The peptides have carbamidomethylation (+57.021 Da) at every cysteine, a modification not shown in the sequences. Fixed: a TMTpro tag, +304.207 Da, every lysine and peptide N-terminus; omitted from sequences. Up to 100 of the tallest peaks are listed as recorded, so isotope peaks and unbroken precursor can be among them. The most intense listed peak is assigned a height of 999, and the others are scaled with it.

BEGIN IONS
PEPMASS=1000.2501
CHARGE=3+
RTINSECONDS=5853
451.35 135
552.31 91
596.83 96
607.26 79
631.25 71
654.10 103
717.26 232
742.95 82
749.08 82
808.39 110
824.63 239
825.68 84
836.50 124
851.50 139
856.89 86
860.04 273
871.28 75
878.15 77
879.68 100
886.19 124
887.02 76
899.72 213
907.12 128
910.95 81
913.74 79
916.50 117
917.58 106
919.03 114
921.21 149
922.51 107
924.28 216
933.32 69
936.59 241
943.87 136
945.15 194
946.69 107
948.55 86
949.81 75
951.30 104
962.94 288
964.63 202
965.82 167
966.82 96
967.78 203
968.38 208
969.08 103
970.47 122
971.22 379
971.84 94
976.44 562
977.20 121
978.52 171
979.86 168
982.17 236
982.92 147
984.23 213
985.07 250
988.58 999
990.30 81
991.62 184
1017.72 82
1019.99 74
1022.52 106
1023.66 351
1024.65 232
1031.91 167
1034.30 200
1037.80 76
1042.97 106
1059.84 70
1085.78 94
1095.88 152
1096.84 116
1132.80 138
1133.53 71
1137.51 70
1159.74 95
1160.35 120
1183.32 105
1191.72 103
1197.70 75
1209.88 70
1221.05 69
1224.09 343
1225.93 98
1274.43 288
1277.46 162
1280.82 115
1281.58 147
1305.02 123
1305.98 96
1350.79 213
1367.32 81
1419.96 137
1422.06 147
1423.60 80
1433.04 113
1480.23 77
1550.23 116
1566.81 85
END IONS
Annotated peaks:
451.35 → y1
552.31 → y2
717.26 → b8 2+
808.39 → y4
824.63 → b10 2+
860.04 → b11 2+
879.68 → b3 or y5
936.59 → y6
988.58 → b13 2+
1023.66 → y7
1024.65 → y7 isotope
1133.53 → y8-H2O
1160.35 → b17 2+
1191.72 → b6
1224.09 → b18 2+
1280.82 → y9
1305.02 → b7
1305.98 → b7 isotope
1433.04 → b8
1566.81 → y12
Ranked matches:
#1 KAAAQLLQSQAQ[+0.9840]QSGAQQTK (confidence 35%)
#2 KAAAQLLQSQAQQSGAQQTK at M+1 (confidence 30%)
#3 KAAAQLLQSQAQQ[+0.9840]SGAQQTK (confidence 25%)
#4 KAAAQLLQSQ[+0.9840]AQQSGAQQTK (confidence 10%)

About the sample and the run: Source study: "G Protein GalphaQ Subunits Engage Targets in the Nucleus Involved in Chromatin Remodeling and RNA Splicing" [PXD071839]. The sample derives from Homo sapiens. Recorded for this sample: strain: HEK293A; material: cells; extract: streptavidin pulldown of biotinylated proteins; multiplexed conditions: Galphaq(Q209L)-TurboID, Galphaq(wild type)-TurboID, TurboID-CaaX control. The peptides result from digestion with trypsin. Precursors were fragmented using CID; instrument: Orbitrap Fusion. Fragment tolerance: 0.5 m/z.